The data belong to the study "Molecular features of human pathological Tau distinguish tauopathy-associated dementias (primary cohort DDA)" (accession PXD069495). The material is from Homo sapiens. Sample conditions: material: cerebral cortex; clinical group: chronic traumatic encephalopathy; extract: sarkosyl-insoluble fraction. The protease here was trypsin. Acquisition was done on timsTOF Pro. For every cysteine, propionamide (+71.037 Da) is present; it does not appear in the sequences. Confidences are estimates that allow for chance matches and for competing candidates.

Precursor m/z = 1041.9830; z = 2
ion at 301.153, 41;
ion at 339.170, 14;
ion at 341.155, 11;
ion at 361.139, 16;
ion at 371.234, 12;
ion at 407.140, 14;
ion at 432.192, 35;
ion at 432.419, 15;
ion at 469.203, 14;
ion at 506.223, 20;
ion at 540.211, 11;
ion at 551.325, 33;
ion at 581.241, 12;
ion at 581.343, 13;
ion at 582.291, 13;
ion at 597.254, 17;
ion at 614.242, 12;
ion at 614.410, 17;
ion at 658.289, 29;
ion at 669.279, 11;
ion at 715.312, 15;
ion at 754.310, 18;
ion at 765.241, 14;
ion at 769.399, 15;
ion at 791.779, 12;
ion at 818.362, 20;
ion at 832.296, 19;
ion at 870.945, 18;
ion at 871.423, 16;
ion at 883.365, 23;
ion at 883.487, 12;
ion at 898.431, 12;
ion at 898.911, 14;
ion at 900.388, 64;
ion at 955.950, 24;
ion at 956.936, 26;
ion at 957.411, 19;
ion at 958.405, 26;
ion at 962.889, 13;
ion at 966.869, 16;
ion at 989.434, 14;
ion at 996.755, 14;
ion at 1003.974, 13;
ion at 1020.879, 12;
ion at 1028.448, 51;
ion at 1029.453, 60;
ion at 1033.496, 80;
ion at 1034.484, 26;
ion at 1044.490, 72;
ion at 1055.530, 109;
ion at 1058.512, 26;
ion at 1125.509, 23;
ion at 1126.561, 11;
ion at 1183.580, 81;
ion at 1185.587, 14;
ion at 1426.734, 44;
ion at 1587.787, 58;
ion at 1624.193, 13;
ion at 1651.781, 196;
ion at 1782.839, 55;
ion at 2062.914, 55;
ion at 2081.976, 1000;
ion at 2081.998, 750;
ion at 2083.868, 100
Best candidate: ATQMPEGGQGAPPM[+15.9949]YQLYK (0.99)
Molecular formula: C91H139N23O29S2
Monoisotopic mass: 2081.9550 Da
Matched intensity: 26%
Cleavages seen: 10 of 18
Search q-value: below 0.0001
Neutral mass: 2081.951 Da
Peak identities: b3 301.153, b4 432.192, int(PEGGQ) 469.203, y4 551.325, b6 658.289, b7 715.312, b8-H2O 754.310, b9-NH3 883.365, b9 900.388, y17(2+) 955.950, b10 957.411, b11 1028.448, b11 M+1 1029.453, y8 1055.530, b12 1125.509, y9 1126.561, y10 1183.580, y15-CH4SO 1587.787, y15 1651.781, y16 1782.839